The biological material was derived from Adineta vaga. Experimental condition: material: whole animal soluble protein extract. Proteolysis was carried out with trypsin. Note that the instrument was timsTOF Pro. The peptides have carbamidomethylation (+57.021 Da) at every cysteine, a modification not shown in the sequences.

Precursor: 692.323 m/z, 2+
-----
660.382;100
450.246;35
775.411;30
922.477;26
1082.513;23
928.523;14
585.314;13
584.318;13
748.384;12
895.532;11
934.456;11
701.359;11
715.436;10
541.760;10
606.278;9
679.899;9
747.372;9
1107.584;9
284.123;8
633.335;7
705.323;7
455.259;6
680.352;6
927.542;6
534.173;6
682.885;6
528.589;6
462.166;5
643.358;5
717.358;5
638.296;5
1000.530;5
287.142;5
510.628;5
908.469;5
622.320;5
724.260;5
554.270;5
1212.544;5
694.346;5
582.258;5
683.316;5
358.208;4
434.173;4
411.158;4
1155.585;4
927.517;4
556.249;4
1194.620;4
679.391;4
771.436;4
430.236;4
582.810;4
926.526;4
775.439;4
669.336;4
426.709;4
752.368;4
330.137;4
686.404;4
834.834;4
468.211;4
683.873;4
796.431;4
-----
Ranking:
1) ATECFDPIFQR	99%
Elemental formula: C61H90N16O19S | Calculated mass: 1382.6289 Da | Explained intensity: 46% | Observed mass: 1382.631 Da | Stretches of unproven order: A1-T2, P7-I8, F9-R11
What each peak is: y(3) = 450.246, y(5) = 660.382, y(6) = 775.411, y(7) = 922.477, y(8) = 1082.513, y(8) 2+ = 541.760, y(9) 2+ = 606.278, b(4) = 462.166, b(6) = 724.260, y(5)-NH3 = 643.358, b(3)-H2O = 284.123, a(4) = 434.173, precursor-H2O 2+ = 683.316